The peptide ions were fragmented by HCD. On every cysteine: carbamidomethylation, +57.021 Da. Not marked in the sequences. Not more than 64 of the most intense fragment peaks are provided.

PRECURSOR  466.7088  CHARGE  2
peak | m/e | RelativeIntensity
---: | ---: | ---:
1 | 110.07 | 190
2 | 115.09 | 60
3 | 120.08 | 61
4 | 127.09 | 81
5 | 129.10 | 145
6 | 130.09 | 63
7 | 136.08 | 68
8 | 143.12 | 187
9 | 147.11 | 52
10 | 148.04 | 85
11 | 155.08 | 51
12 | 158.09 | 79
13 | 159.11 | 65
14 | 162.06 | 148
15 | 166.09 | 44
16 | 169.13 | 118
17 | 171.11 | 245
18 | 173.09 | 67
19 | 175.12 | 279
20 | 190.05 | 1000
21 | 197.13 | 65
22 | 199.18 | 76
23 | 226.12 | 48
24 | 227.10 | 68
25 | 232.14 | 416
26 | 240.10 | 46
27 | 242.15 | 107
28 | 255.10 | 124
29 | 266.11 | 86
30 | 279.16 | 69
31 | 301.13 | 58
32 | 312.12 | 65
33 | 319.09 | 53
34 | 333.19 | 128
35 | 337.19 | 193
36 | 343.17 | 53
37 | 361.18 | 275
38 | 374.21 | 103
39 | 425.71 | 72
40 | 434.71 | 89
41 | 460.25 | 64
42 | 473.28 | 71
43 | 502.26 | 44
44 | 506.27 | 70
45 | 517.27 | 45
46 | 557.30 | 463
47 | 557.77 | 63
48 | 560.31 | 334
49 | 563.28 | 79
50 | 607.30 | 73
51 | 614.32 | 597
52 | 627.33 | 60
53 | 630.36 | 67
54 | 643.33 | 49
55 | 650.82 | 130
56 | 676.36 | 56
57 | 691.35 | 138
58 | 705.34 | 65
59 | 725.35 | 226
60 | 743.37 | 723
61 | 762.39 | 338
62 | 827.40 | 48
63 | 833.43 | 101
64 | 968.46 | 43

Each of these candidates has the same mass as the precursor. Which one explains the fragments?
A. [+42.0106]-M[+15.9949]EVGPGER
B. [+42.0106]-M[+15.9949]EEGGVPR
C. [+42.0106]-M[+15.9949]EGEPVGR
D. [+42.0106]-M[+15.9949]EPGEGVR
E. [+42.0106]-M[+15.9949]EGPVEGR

Candidate E: [+42.0106]-M[+15.9949]EGPVEGR. The b and y ions that match come to 6 for A, 5 for B, 8 for C, 7 for D and 10 for E.

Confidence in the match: confident
Identified fragments: 127.09 int(GP-CO), 155.08 int(GP), 158.09 y1-NH3, 162.06 a1, 169.13 int(PV-CO), 175.12 y1, 190.05 b1, 197.13 int(PV), 232.14 y2, 255.10 b2-CH4SO, 279.16 y5^2+, 312.12 b3-CH4SO, 319.09 b2, 343.17 y3-H2O, 361.18 y3, 434.71 precursor-CH4SO^2+, 460.25 y4, 557.30 y5, 614.32 y6, 725.35 y7-H2O, 743.37 y7